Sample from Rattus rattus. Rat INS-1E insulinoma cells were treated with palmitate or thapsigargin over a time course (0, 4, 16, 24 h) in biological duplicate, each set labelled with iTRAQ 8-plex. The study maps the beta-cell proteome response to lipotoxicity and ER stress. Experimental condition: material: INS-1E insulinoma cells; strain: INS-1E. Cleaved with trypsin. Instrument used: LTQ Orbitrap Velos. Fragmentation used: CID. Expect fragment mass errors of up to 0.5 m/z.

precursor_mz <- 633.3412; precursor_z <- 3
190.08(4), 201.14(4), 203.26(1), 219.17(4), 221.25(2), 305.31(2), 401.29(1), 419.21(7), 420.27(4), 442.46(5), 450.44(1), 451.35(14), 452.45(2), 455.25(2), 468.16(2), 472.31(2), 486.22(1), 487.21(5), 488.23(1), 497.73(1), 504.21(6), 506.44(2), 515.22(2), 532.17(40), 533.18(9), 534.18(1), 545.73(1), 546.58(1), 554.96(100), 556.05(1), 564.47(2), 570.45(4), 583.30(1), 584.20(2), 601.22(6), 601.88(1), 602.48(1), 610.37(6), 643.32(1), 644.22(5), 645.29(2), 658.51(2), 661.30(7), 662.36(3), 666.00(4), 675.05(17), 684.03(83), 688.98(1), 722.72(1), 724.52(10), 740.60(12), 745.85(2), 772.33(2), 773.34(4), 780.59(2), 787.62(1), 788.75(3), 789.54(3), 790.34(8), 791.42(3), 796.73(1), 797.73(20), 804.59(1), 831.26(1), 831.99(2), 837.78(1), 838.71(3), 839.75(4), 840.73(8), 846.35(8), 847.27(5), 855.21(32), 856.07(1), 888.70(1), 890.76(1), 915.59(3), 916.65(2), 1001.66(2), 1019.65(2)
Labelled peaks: [(190.08, "b1"), (419.21, "b3"), (442.46, "y2²⁺"), (451.35, "y1"), (452.45, "y1 13C"), (504.21, "a4"), (532.17, "b4 or y8³⁺"), (554.96, "y4²⁺"), (610.37, "y5-H2O²⁺"), (644.22, "b5-NH3"), (645.29, "b5-NH3 13C"), (661.30, "b5"), (662.36, "b5 13C"), (675.05, "y6-H2O²⁺"), (684.03, "y6²⁺"), (724.52, "b9²⁺"), (740.60, "y7²⁺"), (773.34, "b6-NH3"), (790.34, "b6"), (791.42, "b6 13C"), (797.73, "y8²⁺"), (855.21, "y9²⁺")]
Ranking:
1. [Acetyl]-M[Oxidation]DNIEEPQK[iTRAQ8plex]K[iTRAQ8plex]	0.99
Mods: acetylation on the N-terminus, oxidation on M1, an iTRAQ 8-plex tag on K9 and an iTRAQ 8-plex tag on K10
Elemental formula: C67[13C]14H136N20[15N]2O27S
Bonds covered: 8 of 9
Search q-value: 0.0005
Source protein: Activating transcription factor 7 interacting protein (Atf7ip, A0A8I5ZNS2)
Protein positions: 9-18